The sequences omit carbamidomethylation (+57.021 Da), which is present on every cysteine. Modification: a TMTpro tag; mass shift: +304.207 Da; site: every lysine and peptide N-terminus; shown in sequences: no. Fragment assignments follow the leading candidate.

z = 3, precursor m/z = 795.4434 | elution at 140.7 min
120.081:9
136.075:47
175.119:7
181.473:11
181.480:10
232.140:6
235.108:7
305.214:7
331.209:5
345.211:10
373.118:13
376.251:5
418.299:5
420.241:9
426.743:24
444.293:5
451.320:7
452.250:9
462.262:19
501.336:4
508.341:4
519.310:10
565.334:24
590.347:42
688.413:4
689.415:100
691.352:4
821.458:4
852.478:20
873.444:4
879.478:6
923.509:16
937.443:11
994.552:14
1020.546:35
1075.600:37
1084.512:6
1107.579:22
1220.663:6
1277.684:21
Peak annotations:
  136.075 Y immonium
  175.119 y1
  232.140 y2
  235.108 internal YA
  305.214 intact tag
  331.209 y3
  420.241 b1
  444.293 y4
  519.310 b2
  590.347 b3
  689.415 b4
  852.478 b5
  923.509 b6
  994.552 b7
  1020.546 y9
  1107.579 y10
  1220.663 y11
  1277.684 y12
Assignment: DVAVYAALGLSPSQTYIVGR - very high
Modified residues: only the fixed ones; Calculated mass: 2383.3072 Da; Explained intensity: 62%; Bond coverage: 15 of 19; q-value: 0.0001

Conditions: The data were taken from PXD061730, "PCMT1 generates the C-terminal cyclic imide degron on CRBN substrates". Species listed for the study: Homo sapiens and Mus musculus. Digest: trypsin. Acquisition: HCD on Orbitrap Eclipse.